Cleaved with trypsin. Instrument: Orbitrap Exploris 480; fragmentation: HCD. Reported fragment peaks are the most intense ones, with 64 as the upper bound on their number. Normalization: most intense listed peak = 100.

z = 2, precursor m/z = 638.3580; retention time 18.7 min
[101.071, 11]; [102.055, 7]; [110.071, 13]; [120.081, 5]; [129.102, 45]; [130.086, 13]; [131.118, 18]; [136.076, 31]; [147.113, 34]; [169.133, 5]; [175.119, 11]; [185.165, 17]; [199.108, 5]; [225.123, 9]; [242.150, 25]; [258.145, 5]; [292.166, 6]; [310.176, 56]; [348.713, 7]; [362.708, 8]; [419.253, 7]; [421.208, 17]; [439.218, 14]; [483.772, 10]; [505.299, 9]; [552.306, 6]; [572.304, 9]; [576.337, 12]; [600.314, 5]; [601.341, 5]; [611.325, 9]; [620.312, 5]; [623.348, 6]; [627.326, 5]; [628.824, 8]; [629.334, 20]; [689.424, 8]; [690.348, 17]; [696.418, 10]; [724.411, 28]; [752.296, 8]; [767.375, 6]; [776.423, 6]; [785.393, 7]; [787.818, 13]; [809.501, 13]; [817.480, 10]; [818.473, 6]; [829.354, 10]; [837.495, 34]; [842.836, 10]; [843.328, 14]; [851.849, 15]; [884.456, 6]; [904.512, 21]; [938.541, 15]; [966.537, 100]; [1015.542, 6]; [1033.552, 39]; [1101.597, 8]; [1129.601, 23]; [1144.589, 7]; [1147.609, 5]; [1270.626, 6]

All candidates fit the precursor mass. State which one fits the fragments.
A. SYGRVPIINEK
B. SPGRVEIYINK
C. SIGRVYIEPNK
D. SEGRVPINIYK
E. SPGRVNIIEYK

Final answer: E, SPGRVNIIEYK. b and y ions matched to peaks: 2 for A, 3 for B, 4 for C, 5 for D and 12 for E.

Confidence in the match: 99%
Fragment matches:
- 102.055: E immonium
- 129.102: y1-H2O
- 130.086: y1-NH3
- 136.076: Y immonium
- 147.113: y1
- 292.166: y2-H2O
- 310.176: y2
- 362.708: b7++
- 419.253: b8++
- 421.208: y3-H2O
- 439.218: y3
- 483.772: b9++
- 552.306: y4
- 611.325: b6
- 696.418: a7
- 724.411: b7
- 809.501: a8
- 837.495: b8
- 938.541: a9
- 966.537: b9
- 1129.601: b10
Looks chimeric with: LQESGALAGSTLK (2+), giving b2 242.150, y5 505.299, y6 576.337, y7 689.424, y9 817.480, y10 904.512, y11 1033.552